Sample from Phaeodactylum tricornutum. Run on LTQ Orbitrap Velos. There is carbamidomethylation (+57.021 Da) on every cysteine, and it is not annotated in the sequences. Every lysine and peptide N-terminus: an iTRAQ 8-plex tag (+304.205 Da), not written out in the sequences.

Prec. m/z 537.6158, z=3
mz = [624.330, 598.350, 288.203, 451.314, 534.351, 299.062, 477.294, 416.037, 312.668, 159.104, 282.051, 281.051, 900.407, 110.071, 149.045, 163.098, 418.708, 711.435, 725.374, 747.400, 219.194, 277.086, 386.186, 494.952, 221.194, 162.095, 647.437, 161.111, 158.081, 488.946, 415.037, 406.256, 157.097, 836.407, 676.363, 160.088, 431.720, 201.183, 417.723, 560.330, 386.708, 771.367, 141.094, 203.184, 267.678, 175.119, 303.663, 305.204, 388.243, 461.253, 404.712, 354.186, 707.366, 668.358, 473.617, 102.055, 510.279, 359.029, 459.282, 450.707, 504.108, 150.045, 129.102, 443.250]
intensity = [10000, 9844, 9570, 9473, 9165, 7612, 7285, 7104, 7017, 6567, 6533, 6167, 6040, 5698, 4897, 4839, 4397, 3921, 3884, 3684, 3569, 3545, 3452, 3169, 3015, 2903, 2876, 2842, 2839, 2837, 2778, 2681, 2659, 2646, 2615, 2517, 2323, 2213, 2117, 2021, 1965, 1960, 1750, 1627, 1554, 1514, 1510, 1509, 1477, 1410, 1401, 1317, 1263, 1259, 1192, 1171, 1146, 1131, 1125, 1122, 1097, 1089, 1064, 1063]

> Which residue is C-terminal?
Lysine (K)

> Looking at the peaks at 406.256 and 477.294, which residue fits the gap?
They sit 71.038 apart, and that matches alanine (A) (residue mass 71.037).

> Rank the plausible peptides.
TAM[Oxidation]M[Oxidation]ELM[Oxidation]K (confidence 0.99)

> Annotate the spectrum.
102.06: immonium E
406.26: b1+
451.31: y1+
459.28: b2-H2O+
477.29: b2+
534.35: y2-CH4SO+
560.33: b3-CH4SO+
598.35: y2+
624.33: b3+
647.44: y3-CH4SO+
707.37: b4-CH4SO+
711.44: y3+
771.37: b4+
836.41: b5-CH4SO+
900.41: b5+